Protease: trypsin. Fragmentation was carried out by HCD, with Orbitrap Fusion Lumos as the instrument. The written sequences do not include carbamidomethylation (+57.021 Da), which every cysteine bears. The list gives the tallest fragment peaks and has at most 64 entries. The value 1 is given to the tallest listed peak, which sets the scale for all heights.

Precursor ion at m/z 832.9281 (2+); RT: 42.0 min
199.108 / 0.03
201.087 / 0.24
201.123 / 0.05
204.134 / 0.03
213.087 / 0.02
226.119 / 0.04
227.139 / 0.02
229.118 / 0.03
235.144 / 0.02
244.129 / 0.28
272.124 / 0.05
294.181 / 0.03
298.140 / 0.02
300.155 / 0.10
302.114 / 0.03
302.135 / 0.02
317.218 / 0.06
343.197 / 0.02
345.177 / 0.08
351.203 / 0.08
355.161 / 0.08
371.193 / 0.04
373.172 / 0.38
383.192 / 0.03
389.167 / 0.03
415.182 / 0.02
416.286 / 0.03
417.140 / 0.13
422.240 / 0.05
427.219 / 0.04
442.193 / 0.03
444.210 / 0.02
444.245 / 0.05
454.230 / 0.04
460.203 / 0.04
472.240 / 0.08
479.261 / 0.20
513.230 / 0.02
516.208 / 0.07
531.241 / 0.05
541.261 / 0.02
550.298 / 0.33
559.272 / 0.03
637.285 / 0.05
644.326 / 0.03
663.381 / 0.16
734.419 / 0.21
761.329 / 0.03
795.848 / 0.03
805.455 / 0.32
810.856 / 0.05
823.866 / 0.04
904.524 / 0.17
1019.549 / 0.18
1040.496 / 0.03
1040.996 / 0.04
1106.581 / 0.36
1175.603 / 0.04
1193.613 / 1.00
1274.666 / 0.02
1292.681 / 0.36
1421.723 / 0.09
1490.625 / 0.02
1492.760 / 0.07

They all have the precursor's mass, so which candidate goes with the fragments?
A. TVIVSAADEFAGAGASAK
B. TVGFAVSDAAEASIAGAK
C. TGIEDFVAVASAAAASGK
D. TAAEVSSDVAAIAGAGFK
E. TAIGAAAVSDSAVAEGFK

Candidate D. Compare the matched b and y ions: 1 for A, 1 for B, 1 for C, 20 for D and 4 for E.

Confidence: 99%
Ion assignments: 201.087 = internal-AE, 201.123 = internal-EV-CO, 226.119 = b3-H2O, 229.118 = internal-EV, 244.129 = b3, 272.124 = internal-AAE, 294.181 = y2, 300.155 = internal-AEV, 302.135 = internal-SDV, 345.177 = a4, 351.203 = y3, 355.161 = b4-H2O, 371.193 = internal-AAEV, 373.172 = b4, 389.167 = internal-VSSD, 422.240 = y4, 444.245 = a5, 454.230 = b5-H2O, 472.240 = b5, 479.261 = y5, 541.261 = b6-H2O, 550.298 = y6, 559.272 = b6, 663.381 = y7, 734.419 = y8, 761.329 = b8, 805.455 = y9, 904.524 = y10, 1019.549 = y11, 1106.581 = y12, 1175.603 = y13-H2O, 1193.613 = y13, 1274.666 = y14-H2O, 1292.681 = y14, 1421.723 = y15, 1492.760 = y16